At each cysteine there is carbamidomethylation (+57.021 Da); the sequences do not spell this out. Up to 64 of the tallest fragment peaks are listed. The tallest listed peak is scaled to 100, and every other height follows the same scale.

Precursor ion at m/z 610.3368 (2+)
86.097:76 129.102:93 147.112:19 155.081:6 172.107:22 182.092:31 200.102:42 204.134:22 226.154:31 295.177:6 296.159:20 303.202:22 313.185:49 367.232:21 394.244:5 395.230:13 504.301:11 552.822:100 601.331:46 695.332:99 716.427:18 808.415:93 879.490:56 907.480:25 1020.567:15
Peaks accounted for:
147.112,y1 +K
204.134,y2 +G
303.202,y3 +V
695.332,y7
808.415,y8 +I
907.480,y9 +V
1020.567,y10 +L
200.102,b2 +QA
313.185,b3 +L
129.102,y1-H2O
182.092,b2-H2O
295.177,b3-H2O
296.159,b3-NH3
394.244,b4-H2O
395.230,b4-NH3
172.107,a2
601.331,prec-H2O²⁺
86.097,immonium L/I
Peptide: QALVIGYGDVGK
Certainty: very strong
Error: -1.5 ppm
Explained intensity: 74%
Bond coverage: 7 of 11
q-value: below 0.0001
Observed mass: 1218.659 Da

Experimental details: The origin of the sample is Pseudomonas putida KT2440. Recorded for this sample: strain: PaW85 (KT2440 isogenic); material: whole cells; genotype: wild type; medium: M9 glucose + casamino acids; time: mid-log phase. For digestion, trypsin was used. These spectra were measured on LTQ Orbitrap XL.